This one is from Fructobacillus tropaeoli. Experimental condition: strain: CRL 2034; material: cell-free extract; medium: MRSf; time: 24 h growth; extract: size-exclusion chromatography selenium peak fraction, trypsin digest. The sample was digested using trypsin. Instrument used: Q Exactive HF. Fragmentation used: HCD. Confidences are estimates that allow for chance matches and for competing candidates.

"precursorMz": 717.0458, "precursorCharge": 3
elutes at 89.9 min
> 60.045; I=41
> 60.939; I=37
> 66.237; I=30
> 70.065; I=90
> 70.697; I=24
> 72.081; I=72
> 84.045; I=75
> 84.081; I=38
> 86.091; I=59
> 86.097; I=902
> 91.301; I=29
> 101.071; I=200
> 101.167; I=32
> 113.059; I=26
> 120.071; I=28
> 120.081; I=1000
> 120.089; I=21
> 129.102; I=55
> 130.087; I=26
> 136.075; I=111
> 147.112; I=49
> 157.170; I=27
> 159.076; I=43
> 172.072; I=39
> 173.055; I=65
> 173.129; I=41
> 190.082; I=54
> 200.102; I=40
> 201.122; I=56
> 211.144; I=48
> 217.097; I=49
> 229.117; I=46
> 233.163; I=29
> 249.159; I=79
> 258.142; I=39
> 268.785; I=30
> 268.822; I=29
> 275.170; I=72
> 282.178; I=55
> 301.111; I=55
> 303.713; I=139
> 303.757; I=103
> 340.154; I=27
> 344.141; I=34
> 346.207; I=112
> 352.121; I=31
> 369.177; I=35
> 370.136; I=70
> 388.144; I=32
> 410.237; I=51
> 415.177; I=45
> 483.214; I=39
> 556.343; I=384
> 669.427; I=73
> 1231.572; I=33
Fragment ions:
120.081  immonium F
86.097  immonium L/I
556.343  y5
101.071  immonium Q
346.207  y3
70.065  immonium P
84.045  immonium Q-NH3
669.427  y6
275.170  y2
370.136  b4-H2O
173.055  b2
201.122  int(SI)
282.178  int(PLA)
301.111  b3
129.102  y1-H2O
410.237  int(PLAQ)
147.112  y1
211.144  int(LP)
229.117  int(ID)
415.177  int(DLDA)
159.076  int(SA)
60.045  immonium S
173.129  int(SI-CO)
200.102  int(AQ)
258.142  y2-NH3
483.214  b5-H2O
84.081  immonium K-NH3
344.141  int(DLD)
388.144  b4
130.087  y1-NH3
Candidates, best first:
* DGQSIDLDALFSAFLPLAQK, probability 90%
Formula: C98H153N23O31 | Calculated mass: 2148.1103 Da | Backbone bonds with an ion: 8 of 19 | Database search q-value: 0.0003